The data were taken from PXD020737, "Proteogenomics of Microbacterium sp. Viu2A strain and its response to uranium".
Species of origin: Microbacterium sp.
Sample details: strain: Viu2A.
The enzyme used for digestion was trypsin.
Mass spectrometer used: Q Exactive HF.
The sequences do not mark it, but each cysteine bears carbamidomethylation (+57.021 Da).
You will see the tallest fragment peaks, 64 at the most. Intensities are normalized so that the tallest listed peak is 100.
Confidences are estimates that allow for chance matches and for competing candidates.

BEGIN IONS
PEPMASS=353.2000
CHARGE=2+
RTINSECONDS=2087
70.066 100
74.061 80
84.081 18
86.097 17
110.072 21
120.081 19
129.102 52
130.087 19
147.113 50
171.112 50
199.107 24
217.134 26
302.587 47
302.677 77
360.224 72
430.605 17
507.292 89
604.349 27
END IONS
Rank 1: TPFGGVK
Posterior probability: 99%
Other candidates: none in contention
Modifications: none
Formula: C33H52N8O9
Calculated mass: 704.3857 Da
Mass error: -0.4 ppm
Matched intensity: 84%
Backbone bonds with an ion: 4 of 6
Observed mass: 704.385 Da
Stretches of unproven order: G4-V6
Labelled peaks: y1 147.113, y4 360.224, y5 507.292, y6 604.349, y6++ 302.677, b2 199.107, y1-H2O 129.102, y1-NH3 130.087, a1 74.061, a2 171.112, immonium P 70.066, immonium K-NH3 84.081, immonium F 120.081